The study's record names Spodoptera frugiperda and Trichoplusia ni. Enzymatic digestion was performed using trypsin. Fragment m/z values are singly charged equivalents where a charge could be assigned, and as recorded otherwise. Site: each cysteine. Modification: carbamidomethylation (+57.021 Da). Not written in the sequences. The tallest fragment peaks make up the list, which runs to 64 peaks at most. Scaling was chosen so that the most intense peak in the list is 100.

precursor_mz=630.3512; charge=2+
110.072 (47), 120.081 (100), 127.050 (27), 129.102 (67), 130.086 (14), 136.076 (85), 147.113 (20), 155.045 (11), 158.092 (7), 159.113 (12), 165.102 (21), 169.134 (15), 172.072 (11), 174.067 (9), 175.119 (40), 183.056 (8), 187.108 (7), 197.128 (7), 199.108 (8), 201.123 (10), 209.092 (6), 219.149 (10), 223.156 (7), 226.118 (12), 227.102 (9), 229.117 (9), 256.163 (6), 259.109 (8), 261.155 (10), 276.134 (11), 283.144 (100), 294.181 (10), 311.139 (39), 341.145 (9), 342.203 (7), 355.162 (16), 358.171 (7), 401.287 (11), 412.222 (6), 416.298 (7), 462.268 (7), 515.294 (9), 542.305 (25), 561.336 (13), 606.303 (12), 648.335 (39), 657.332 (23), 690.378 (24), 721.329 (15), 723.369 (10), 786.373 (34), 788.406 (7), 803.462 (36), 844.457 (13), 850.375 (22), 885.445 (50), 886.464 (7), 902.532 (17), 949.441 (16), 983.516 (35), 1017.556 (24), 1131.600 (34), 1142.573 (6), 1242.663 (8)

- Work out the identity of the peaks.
  175.119  y(1)
462.268  y(4)
561.336  y(5)
690.378  y(6)
803.462  y(7)
902.532  y(8)
1017.556  y(9)
1131.600  y(10)
358.171  b(3)
158.092  y(1)-NH3
226.118  b(2)-NH3
341.145  b(3)-NH3

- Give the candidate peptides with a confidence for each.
  KNDVIEVISSR
Estimated probability: 99%
Close rivals: none found